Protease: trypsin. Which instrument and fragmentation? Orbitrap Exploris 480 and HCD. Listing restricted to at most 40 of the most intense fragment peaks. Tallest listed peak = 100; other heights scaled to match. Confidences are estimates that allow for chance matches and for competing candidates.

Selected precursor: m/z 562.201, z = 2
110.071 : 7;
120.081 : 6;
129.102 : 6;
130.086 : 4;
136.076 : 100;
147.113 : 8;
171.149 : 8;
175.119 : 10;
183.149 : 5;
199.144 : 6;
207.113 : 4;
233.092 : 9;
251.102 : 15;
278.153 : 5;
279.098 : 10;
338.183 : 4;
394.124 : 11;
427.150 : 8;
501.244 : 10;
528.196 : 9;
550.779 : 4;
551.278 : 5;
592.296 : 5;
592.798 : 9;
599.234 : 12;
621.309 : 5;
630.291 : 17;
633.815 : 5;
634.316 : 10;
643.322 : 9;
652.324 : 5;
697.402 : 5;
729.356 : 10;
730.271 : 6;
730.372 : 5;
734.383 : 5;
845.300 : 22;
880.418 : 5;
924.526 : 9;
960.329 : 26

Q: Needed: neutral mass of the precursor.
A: The value is 1122.387 Da, the product of (m/z − 1.00728) and 2.

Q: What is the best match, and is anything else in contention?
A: YDDMATC[+45.9877]MK - 0.99

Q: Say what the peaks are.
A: y1-H2O 129.10, y1-NH3 130.09, Y immonium 136.08, y1 147.11, a2 251.10, y2 278.15, b2 279.10, b3 394.12, y3 427.15, y4 528.20, y5 599.23, y6 730.27, y7 845.30, y8 960.33